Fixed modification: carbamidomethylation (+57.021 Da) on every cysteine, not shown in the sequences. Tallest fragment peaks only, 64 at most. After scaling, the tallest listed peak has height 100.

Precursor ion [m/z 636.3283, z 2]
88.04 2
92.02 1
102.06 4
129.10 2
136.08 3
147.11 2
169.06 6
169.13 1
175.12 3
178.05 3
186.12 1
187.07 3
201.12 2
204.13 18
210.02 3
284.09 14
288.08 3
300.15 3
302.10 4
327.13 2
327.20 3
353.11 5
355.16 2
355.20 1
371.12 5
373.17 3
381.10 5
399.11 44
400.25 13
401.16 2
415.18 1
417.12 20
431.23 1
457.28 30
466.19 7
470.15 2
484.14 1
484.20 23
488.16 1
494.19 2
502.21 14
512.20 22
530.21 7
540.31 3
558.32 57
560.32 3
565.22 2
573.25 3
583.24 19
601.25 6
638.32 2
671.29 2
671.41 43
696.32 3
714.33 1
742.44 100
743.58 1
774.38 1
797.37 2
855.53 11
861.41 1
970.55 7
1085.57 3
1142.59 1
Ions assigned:
- y8+, 742.44
- y6+, 558.32
- b4-H2O+, 399.11
- y7+, 671.41
- y5+, 457.28
- b5-H2O+, 512.20
- b4+, 417.12
- b6-H2O+, 583.24
- y2+, 204.13
- a5+, 502.21
- b3-H2O+, 284.09
- y4+, 400.25
- y9+, 855.53
- b5+, 530.21
- y10+, 970.55
- b6+, 601.25
- b2-H2O+, 169.06
- b3+, 302.10
- a1+, 102.06
- b2+, 187.07
- a6+, 573.25
- y6-H2O+, 540.31
- b7-H2O+, 696.32
- internal-DIA, 300.15
- y7-H2O++, 327.20
- internal-GDD, 288.08
- internal-GDDI, 401.16
- y1-H2O+, 129.10
- b8-H2O+, 797.37
- immonium D, 88.04
- y1+, 147.11
- y2-H2O+, 186.12
- b7+, 714.33
- internal-DDIA, 415.18
- internal-TGPV, 355.20
- y12+, 1142.59
Putative peptide: EGDDIAITGPVGK (99%)
Mods: none
Formula: C54H90N14O21
Calculated monoisotopic mass: 1270.6405 Da
Precursor error: +1.2 ppm
Intensity explained: 84%
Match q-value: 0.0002
Source protein: Ferredoxin--NADP reductase (petH, Q55318)
Residues whose order the peaks leave open: P10-V11

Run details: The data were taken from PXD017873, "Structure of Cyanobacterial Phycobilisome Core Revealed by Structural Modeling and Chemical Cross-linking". Sample origin: Synechocystis sp. PCC 6803 substr. GT-S. Sample details: treatment: BS3 chemical cross-linking. Cleavage enzyme: trypsin. The experiment used Q Exactive HF as its mass spectrometer.